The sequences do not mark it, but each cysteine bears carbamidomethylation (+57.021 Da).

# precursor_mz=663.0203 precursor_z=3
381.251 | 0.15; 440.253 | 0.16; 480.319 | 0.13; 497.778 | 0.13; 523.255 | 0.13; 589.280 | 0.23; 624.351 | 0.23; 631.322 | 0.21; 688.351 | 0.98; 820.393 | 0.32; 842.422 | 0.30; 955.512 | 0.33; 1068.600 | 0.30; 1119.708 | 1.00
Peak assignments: {"523.255": "y5", "820.393": "y8 +PEA", "589.280": "b5", "688.351": "b6 +V", "842.422": "b8 +PG", "955.512": "b9 +I", "1068.600": "b10 +L", "624.351": "b6-64", "381.251": "internal LAVP", "480.319": "internal PGILV"}
Proposed sequence: WAM[Oxidation]LAVPGILVPEALGYGN - 0.65 / W[Oxidation]AMLAVPGILVPEALGYGN - 0.25
Positional isomers that this scan does not fully resolve.
Protein: Chlorophyll a-b binding protein 6, chloroplastic (LHCA1, Q01667)
Position in protein: 93-111
Species: Arabidopsis thaliana
Observed mass: 1986.039 Da

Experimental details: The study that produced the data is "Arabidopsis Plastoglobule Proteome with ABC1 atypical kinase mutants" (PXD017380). Biological source: Arabidopsis thaliana. Recorded for this sample: strain: Col-0; time: 2.5 weeks growth; medium: soil, 16 hour photoperiod. The protease used was trypsin. The instrument used was Q Exactive.